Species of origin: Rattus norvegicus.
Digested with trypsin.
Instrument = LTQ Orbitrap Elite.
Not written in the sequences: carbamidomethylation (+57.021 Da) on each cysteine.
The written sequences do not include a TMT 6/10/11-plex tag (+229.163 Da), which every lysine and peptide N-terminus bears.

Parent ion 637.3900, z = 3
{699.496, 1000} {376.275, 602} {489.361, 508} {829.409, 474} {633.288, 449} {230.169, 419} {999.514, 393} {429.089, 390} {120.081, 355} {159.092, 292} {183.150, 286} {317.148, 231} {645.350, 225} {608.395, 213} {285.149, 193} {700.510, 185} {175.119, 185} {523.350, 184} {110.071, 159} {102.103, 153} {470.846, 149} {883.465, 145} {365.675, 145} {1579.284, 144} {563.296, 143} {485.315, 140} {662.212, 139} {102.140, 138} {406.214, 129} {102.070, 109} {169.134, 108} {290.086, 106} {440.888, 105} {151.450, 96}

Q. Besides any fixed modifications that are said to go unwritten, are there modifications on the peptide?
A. Modifications to report: none.

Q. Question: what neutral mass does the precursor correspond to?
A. From (m/z − 1.00728) × 3 we get 1909.148 Da.

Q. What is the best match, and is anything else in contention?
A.
1) NCEPVIGLVPILK: 99%

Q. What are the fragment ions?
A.
| m/z | ion |
|---|---|
| 376.275 | y1 |
| 489.361 | y2 |
| 699.496 | y4 |
| 633.288 | b3 |
| 829.409 | b5 |
| 999.514 | b7 |
| 230.169 | cleaved tag |

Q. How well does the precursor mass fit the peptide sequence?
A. We calculate m/z 637.3898, so the error is +0.3 ppm.